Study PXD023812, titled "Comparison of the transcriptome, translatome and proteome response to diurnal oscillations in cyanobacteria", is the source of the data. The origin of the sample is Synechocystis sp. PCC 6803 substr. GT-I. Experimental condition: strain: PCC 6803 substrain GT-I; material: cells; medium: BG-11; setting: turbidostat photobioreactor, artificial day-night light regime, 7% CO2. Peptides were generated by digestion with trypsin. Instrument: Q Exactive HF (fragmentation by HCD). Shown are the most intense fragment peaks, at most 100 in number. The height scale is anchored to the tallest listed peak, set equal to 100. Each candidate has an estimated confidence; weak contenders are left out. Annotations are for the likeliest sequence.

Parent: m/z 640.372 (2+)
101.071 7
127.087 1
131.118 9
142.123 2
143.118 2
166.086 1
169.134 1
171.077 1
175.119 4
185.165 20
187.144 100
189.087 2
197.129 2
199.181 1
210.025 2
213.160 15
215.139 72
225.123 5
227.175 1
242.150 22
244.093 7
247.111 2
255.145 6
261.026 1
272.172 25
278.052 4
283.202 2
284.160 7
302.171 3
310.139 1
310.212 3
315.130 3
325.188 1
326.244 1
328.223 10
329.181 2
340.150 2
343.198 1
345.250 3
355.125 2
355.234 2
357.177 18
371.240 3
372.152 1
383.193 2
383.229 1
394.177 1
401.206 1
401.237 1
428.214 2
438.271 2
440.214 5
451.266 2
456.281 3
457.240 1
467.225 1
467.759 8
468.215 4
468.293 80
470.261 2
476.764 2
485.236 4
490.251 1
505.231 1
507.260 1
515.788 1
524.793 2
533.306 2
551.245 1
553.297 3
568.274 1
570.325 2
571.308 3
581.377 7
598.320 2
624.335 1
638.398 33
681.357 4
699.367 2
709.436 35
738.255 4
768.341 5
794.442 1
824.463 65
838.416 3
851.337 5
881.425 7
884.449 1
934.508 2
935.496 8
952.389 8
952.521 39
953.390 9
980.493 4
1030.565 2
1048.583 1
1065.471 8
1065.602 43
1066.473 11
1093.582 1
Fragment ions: 175.119 y1, 272.172 y2, 371.240 y3, 468.293 y4, 581.377 y5, 638.398 y6, 709.436 y7, 824.463 y8, 952.521 y9, 476.764 y9++, 1065.602 y10, 533.306 y10++, 215.139 b2, 328.223 b3, 456.281 b4, 571.308 b5, 699.367 b7, 255.145 y2-NH3, 451.266 y4-NH3, 934.508 y9-H2O, 935.496 y9-NH3, 467.759 y9-H2O++, 1048.583 y10-NH3, 524.793 y10-NH3++, 197.129 b2-H2O, 310.212 b3-H2O, 438.271 b4-H2O, 553.297 b5-H2O, 624.335 b6-H2O, 681.357 b7-H2O, 794.442 b8-H2O, 187.144 a2, 199.181 internal-IL-CO, 227.175 internal-IL, 242.150 internal-LQ, 244.093 internal-QD, 315.130 internal-QDA, 355.234 internal-ILQ, 357.177 internal-LQD, 372.152 internal-QDAG, 428.214 internal-LQDA, 470.261 internal-ILQD, 101.071 imm. Q
Putative IDs:
#1 TILQDAGIPVPR (near certain, 99%)
Monoisotopic mass: 1278.7296 Da; Matched intensity: 76%; Bond coverage: 10 of 11; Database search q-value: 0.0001; From protein: Cyanophycin synthetase (cphA, P73833); Location: 225-236; Species: Synechocystis sp.